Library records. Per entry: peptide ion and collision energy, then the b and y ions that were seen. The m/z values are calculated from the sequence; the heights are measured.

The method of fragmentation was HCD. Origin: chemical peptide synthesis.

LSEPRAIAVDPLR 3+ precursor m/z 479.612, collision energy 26
175.1190   5% [y1]
193.1315   7% [y3²⁺]
201.1234   24% [b2]
250.6450   3% [y4²⁺]
288.2030   1% [y2]
300.1792   3% [y5²⁺]
327.6821   3% [b6²⁺]
330.1660   2% [b3]
384.2242   4% [b7²⁺]
385.2558   76% [y3]
419.7427   6% [b8²⁺]
500.2827   17% [y4]
526.7904   2% [b10²⁺]
554.3353   68% [y10²⁺]
599.3511   8% [y5]
618.8566   43% [y11²⁺]
654.3569   4% [b6]
662.3726   100% [y12²⁺]
670.3882   7% [y6]
767.4410   3% [b7]
838.4781   8% [b8]

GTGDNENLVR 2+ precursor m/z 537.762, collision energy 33
159.0764   32% [b2]
175.1190   48% [y1]
216.0979   2% [b3]
274.1874   34% [y2]
331.1248   5% [b4]
372.7036   4% [y6²⁺]
387.2714   24% [y3]
458.7278   1% [y8²⁺]
501.3144   55% [y4]
509.2516   5% [y9²⁺]
630.3569   37% [y5]
744.3999   51% [y6]
859.4268   25% [y7]
900.4058   2% [b9]
916.4483   100% [y8]

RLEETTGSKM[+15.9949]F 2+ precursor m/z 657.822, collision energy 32
166.0863   3% [y1]
313.1216   28% [y2]
399.2350   4% [b3]
441.2166   4% [y3]
528.2776   5% [b4]
575.2820   12% [b10²⁺]
585.2701   2% [y5]
629.3253   6% [b5]
686.3178   3% [y6]
730.3730   11% [b6]
787.3945   19% [b7]
874.4265   42% [b8]
1002.5214   100% [b9]

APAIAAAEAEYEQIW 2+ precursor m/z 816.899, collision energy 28
169.0972   5% [b2]
205.0972   61% [y1]
240.1343   11% [b3]
318.1812   50% [y2]
353.2183   21% [b4]
424.2554   22% [b5]
446.2398   5% [y3]
495.2926   30% [b6]
566.3297   22% [b7]
575.2824   2% [y4]
695.3723   37% [b8]
766.4094   29% [b9]
895.4520   100% [b10]
1058.5153   41% [b11]
1187.5579   28% [b12]
1315.6165   38% [b13]
1428.7006   6% [b14]

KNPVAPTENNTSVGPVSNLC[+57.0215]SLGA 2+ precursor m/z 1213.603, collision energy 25
243.1452   21% [b2]
260.1605   3% [y3]
340.1979   1% [b3]
347.1925   3% [y4]
439.2664   58% [b4]
507.2232   27% [y5]
510.3035   100% [b5]
607.3562   2% [b6]
620.3073   11% [y6]
708.4039   5% [b7]
734.3502   6% [y7]
803.4152   4% [b16²⁺]
821.3822   17% [y8]
837.4465   13% [b8]
846.9312   1% [b17²⁺]
903.9527   5% [b18²⁺]
951.4894   9% [b9]
960.4947   20% [b19²⁺]
1017.5034   16% [y10]
1040.5100   14% [b20²⁺]
1065.5323   9% [b10]
1074.5248   71% [y11]
1084.0260   11% [b21²⁺]
1140.5681   25% [b22²⁺]
1166.5801   12% [b11]
1169.0789   8% [b23²⁺]
1173.5933   9% [y12]
1253.6121   8% [b12]
1260.6252   6% [y13]
1352.6804   33% [b13]
1361.6730   2% [y14]
1409.7019   4% [b14]

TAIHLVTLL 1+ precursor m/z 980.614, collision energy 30
423.2350   60% [b4]
536.3191   100% [b5]
635.3875   55% [b6]
695.4450   11% [y6]
736.4352   25% [b7]
849.5193   12% [b8]

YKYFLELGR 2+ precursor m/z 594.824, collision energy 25
232.1404   2% [y2]
292.1656   42% [b2]
345.2245   5% [y3]
455.2289   13% [b3]
474.2671   9% [y4]
513.2925   18% [y8²⁺]
587.3511   16% [y5]
602.2973   3% [b4]
715.3813   3% [b5]
734.4196   32% [y6]
844.4240   2% [b6]
897.4828   100% [y7]
957.5081   1% [b7]

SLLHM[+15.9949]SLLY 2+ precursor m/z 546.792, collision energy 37
182.0812   100% [y1]
201.1234   14% [b2]
295.1652   28% [y2]
314.2074   2% [b3]
343.1705   5% [b6²⁺]
451.2664   38% [b4]
598.3018   40% [b5]
685.3338   71% [b6]
798.4178   34% [b7]
911.5019   7% [b8]

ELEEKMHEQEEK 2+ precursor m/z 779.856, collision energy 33
147.1128   45% [y1]
243.1339   50% [b2]
276.1554   57% [y2]
372.1765   33% [b3]
405.1980   19% [y3]
501.2191   14% [b4]
529.7504   19% [y8²⁺]
533.2566   29% [y4]
594.2717   38% [y9²⁺]
642.2823   10% [b10²⁺]
658.7930   43% [y10²⁺]
662.2991   45% [y5]
706.8035   29% [b11²⁺]
715.3350   43% [y11²⁺]
760.3546   14% [b6]
799.3581   90% [y6]
897.4135   17% [b7]
930.3986   100% [y7]
1026.4561   12% [b8]
1058.4935   36% [y8]
1154.5146   14% [b9]
1187.5361   31% [y9]
1283.5573   12% [b10]
1316.5787   38% [y10]
1412.5999   17% [b11]

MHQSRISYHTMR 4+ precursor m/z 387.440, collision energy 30
175.1190   40% [y1]
204.1072   2% [y3²⁺]
269.1067   33% [b2]
272.6367   15% [y4²⁺]
306.1594   27% [y2]
320.6528   5% [b5²⁺]
354.1683   3% [y5²⁺]
355.1870   17% [y8³⁺]
384.1977   6% [y9³⁺]
397.1653   2% [b3]
397.6843   2% [y6²⁺]
407.2071   91% [y3]
414.5330   2% [b10³⁺]
420.7109   12% [b7²⁺]
426.8839   14% [y10³⁺]
472.5702   100% [y11³⁺]
502.2426   3% [b8²⁺]
532.2769   2% [y8²⁺]
544.2661   19% [y4]
575.7929   41% [y9²⁺]
621.2958   5% [b10²⁺]
639.8222   71% [y10²⁺]
794.3614   6% [y6]
840.4145   3% [b7]
907.4454   3% [y7]

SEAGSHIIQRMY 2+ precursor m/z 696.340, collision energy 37
182.0812   34% [y1]
217.0819   66% [b2]
469.2228   17% [y3]
480.7578   20% [y7²⁺]
569.2314   23% [b6]
588.3032   10% [y10²⁺]
597.2814   33% [y4]
710.3654   100% [y5]
823.4495   85% [y6]
960.5084   39% [y7]
1047.5404   12% [y8]
1104.5619   31% [y9]
1175.5990   33% [y10]

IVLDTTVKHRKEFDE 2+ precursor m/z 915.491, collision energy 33
213.1598   100% [b2]
326.2438   13% [b3]
441.2708   14% [b4]
646.3959   17% [b11²⁺]
695.3597   80% [y11²⁺]
710.9172   19% [b12²⁺]
752.8732   18% [y12²⁺]
784.4514   15% [b13²⁺]
809.4152   83% [y13²⁺]
823.3945   34% [y6]
841.9648   82% [b14²⁺]
858.9494   34% [y14²⁺]
960.4534   96% [y7]
1088.5483   74% [y8]
1187.6167   31% [y9]
1288.6644   44% [y10]
1389.7122   40% [y11]
1504.7390   43% [y12]
1617.8231   31% [y13]